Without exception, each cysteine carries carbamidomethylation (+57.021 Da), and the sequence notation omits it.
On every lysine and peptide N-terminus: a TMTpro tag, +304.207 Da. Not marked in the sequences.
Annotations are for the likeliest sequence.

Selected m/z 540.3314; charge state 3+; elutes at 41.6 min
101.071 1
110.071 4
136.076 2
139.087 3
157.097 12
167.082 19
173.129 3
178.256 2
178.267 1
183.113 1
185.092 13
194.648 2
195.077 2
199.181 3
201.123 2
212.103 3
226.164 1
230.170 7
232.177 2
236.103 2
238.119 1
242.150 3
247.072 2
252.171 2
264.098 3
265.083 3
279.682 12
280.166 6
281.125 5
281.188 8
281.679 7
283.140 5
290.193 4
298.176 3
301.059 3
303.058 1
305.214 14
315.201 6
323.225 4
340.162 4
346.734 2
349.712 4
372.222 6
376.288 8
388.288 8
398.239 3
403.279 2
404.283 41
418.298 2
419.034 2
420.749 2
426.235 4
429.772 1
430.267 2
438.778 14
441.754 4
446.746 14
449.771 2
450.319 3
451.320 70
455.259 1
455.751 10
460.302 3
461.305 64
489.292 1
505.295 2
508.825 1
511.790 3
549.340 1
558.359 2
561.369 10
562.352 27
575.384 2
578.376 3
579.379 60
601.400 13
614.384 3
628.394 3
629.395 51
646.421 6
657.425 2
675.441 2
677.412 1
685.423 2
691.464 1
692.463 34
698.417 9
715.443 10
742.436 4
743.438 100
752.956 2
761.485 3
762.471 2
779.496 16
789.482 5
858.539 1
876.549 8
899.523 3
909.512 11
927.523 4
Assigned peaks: immonium Q (101.07) | internal PS-CO (157.10) | internal PS-H2O (167.08) | internal SL-CO (173.13) | internal SL-H2O (183.11) | internal PS (185.09) | internal SL (201.12) | internal NP (212.10) | y1++ (226.16) | internal LQ (242.15) | internal PSL-H2O (280.17) | y2-NH3++ (281.68) | internal PAN (283.14) | y2++ (290.19) | internal PSL (298.18) | intact tag (305.21) | internal GPAN (340.16) | y3++ (346.73) | a1+ (376.29) | b1+ (404.28) | internal PSLQ (426.24) | y5-H2O++ (429.77) | y5-NH3++ (430.27) | y5++ (438.78) | y1+ (451.32) | b2+ (461.31) | b3+ (558.36) | y2-H2O+ (561.37) | y2-NH3+ (562.35) | y2+ (579.38) | a4+ (601.40) | b4+ (629.40) | y3-NH3+ (675.44) | y3+ (692.46) | a5+ (715.44) | b5+ (743.44) | y4-H2O+ (761.49) | y4-NH3+ (762.47) | y4+ (779.50) | y5-H2O+ (858.54) | y5+ (876.55) | a7+ (899.52) | b7-H2O+ (909.51) | b7+ (927.52)
Candidate peptides:
- VGPANPSLQK (confidence 99%)
Mods: only the fixed ones
Monoisotopic mass: 1617.9699 Da
Bond coverage: 9 of 9
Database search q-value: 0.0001
Source protein: Carbonic anhydrase 1 (Ca1, P13634)
Species: Mus musculus
Observed mass: 1617.972 Da

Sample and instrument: This one is from Mus musculus. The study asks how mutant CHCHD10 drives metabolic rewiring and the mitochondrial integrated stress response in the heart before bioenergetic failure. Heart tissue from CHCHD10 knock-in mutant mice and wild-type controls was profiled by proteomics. The sample: material: heart. The proteins underwent trypsin digestion. Spectra were acquired by HCD fragmentation; the instrument was Orbitrap Fusion Lumos.